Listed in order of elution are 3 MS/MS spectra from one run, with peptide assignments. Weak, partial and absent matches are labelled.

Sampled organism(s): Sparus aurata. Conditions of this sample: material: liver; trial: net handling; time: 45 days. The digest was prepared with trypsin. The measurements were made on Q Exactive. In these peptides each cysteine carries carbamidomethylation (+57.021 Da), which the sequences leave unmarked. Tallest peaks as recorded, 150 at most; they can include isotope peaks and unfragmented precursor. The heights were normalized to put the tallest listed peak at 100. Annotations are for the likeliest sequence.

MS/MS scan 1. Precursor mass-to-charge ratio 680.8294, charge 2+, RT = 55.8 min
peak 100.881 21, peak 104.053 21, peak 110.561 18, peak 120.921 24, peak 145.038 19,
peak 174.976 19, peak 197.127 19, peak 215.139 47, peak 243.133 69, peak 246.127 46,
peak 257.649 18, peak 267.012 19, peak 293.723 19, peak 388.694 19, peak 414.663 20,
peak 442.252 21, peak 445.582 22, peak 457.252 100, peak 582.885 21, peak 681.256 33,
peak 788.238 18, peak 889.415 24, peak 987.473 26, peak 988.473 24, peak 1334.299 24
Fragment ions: y4 (457.252), y10 (987.473), b2 +EL (243.133), a2 (215.139), M immonium (104.053), y10 isotope (988.473)
Peptide call: ELMSGGTLDPQGR
How sure: 90%
Could also be: none close
Matched intensity: 40%
Species: Sparus aurata

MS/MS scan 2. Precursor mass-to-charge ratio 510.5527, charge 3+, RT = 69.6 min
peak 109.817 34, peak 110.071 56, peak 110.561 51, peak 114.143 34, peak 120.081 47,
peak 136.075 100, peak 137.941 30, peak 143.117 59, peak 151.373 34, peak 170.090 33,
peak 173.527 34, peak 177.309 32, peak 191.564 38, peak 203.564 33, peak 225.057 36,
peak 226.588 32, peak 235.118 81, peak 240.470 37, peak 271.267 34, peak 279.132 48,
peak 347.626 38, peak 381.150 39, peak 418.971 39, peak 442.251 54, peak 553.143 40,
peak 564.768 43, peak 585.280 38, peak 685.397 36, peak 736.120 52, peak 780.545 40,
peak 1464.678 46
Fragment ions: y2 +PY (279.132), b4 (381.150), H immonium (110.071), F immonium (120.081), Y immonium (136.075)
Peptide call: DAGHPHYPFNDPY
How sure: 60%
Could also be: another sequence or form - 40%

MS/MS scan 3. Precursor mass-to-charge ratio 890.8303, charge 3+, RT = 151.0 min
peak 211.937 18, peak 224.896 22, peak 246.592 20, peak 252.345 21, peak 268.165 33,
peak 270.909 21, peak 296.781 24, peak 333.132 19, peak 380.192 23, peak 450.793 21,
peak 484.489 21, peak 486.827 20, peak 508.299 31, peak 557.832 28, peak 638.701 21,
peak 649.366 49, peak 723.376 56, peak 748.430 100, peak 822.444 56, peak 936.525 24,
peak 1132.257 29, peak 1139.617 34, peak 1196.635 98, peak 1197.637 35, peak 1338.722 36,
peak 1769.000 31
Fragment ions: y6 (723.376), y7 +V (822.444), y10 +GFL (1139.617), y11 +G (1196.635), y13 +AA (1338.722), b3 +EHL (380.192), b6 +VVA (649.366), b7 +V (748.430), b10^2 +PVA (508.299), b11^2 +V (557.832), internal-AVP (268.165), y11 isotope (1197.637)
Peptide call: EHLVVAVPVAVFAAAGGFLVGQYLSR
How sure: 90%
Could also be: none close
Matched intensity: 65%
Species: Sparus aurata